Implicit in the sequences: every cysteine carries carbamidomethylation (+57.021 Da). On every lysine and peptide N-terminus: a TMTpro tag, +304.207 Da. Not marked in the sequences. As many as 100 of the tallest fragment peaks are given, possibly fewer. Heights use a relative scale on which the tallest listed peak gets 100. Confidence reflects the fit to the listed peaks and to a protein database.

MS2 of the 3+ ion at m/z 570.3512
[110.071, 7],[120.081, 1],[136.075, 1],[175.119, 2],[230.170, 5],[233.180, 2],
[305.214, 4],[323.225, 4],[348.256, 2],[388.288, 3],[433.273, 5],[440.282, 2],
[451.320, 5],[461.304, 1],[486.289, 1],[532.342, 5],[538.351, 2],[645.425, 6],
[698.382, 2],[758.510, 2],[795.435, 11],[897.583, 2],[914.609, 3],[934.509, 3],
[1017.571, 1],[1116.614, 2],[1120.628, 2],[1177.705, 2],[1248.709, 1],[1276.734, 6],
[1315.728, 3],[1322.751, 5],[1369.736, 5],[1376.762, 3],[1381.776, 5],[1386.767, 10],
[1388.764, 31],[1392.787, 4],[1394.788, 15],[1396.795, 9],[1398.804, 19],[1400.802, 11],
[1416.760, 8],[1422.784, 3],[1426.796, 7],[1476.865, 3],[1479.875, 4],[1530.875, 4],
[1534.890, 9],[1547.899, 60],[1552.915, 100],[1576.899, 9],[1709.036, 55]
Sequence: QVLIRPCSK (confidence 90%)
Elemental formula: C63[13C]14H135N17[15N]4O19S; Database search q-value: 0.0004; Order not shown by the fragments: none
Peak labels:
305.21 → intact tag
433.27 → b1
451.32 → y1
532.34 → b2
538.35 → y2
645.43 → b3
698.38 → y3
758.51 → b4
795.44 → y4
897.58 → b5-NH3
914.61 → b5
934.51 → y5-NH3
1177.71 → y7
1709.04 → p

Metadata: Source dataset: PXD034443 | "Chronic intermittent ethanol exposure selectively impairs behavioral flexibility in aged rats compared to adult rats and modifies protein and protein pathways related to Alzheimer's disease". The biological material was derived from Rattus norvegicus. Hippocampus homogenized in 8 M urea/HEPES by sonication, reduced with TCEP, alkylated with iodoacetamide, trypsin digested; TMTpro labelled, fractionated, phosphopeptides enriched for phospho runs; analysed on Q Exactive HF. Sample conditions: material: hippocampus; time: young adult (8 weeks old at start); tmt mix: ethanol gavage and water gavage rats; fraction: 18. The protein sample was treated with trypsin for digestion. The instrument in this experiment was Q Exactive HF.